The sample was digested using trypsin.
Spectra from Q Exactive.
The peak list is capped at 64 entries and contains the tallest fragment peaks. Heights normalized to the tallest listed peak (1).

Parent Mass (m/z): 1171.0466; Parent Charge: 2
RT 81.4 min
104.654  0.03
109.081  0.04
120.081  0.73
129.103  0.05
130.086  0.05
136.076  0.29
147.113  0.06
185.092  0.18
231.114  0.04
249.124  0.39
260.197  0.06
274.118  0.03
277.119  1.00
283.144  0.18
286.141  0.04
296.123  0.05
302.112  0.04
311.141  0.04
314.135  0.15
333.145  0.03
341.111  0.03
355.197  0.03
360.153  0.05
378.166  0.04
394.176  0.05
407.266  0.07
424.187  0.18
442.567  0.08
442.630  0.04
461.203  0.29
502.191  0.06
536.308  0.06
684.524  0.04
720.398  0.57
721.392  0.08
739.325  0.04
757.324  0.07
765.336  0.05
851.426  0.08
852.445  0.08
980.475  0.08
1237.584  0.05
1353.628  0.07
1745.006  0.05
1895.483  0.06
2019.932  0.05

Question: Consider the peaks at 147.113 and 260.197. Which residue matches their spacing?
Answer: The residue mass of leucine or isoleucine (L/I) is 113.084, which matches the gap of 113.084.

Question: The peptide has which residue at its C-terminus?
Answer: Lysine [K].

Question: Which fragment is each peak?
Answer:
120.081 Imm-F
129.103 y(1)-H2O
130.086 y(1)-NH3
136.076 Imm-Y
147.113 y(1)
185.092 internal PS
249.124 a(2)
260.197 y(2)
274.118 internal DW-CO
277.119 b(2)
283.144 internal FY-CO
296.123 internal PSE-H2O
302.112 internal DW
311.141 internal FY
314.135 internal PSE
407.266 y(3)
424.187 b(3)
461.203 internal PSEF
502.191 internal DWAE
536.308 y(4)
720.398 y(6)
851.426 y(7)
980.475 y(8)
1237.584 y(10)

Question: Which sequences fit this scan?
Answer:
1) FEFYTTTVDWAEMPSEFIK (confidence 99%)

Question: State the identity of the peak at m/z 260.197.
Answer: The signal at m/z 260.197 corresponds to y(2), namely the last 2 residues (IK), charge 1+.

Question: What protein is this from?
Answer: Extracellular solute-binding protein (FUT82_07510, A0AAE6ITW6, Treponema phagedenis), residues 79 to 97 (not unique: other genes encoding it, 1).

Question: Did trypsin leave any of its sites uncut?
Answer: No missed cleavages.

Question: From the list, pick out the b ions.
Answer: b2 and b3.